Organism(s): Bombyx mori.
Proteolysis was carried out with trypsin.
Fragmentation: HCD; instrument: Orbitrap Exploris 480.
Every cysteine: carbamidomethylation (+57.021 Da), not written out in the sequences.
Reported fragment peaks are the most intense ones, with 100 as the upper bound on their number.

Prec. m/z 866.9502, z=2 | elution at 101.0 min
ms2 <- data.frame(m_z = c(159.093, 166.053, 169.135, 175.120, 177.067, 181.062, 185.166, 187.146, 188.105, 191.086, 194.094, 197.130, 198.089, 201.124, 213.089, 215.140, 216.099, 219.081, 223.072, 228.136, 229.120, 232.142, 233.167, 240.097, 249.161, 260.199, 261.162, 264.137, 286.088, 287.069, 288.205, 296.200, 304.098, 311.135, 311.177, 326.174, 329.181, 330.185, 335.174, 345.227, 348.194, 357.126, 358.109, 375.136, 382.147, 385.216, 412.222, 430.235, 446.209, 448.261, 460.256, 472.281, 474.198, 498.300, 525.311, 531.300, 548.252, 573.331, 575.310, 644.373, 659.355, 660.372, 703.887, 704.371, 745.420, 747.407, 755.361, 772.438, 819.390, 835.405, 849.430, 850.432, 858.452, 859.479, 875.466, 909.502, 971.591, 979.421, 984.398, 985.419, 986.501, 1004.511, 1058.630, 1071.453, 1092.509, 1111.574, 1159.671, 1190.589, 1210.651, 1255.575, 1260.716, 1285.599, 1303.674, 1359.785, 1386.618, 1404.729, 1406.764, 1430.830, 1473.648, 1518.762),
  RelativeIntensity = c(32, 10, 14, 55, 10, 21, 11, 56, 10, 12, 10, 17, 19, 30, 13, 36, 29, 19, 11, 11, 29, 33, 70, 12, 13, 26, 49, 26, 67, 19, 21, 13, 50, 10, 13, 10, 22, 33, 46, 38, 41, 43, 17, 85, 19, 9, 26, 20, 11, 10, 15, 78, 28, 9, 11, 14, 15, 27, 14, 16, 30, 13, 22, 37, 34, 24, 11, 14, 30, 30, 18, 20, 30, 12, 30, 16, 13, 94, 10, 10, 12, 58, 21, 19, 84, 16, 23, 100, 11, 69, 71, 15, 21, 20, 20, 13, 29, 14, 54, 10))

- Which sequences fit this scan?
  TLNTLWEQSTVDLGR (99%)

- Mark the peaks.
  159.09 (Imm-W) | 175.12 (y1) | 187.15 (a2) | 197.13 (b2-H2O) | 215.14 (b2) | 232.14 (y2) | 311.18 (b3-H2O) | 329.18 (b3) | 345.23 (y3) | 412.22 (b4-H2O) | 430.24 (b4) | 460.26 (y4) | 525.31 (b5-H2O) | 660.37 (y6) | 747.41 (y7) | 875.47 (y8) | 986.50 (b8) | 1004.51 (y9) | 1190.59 (y10) | 1303.67 (y11) | 1404.73 (y12) | 1518.76 (y13)

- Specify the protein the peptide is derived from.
  Phenoloxidase subunit 1 (Q27451), residues 448 to 462 (other genes whose proteins hold it: 2).

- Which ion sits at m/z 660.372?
  What appears at m/z 660.372 is y6, namely the last 6 residues (TVDLGR), charge 1+.

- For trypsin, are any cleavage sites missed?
  No site was missed.

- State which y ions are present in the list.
  y1, y2, y3, y4, y6, y7, y8, y9, y10, y11, y12 and y13.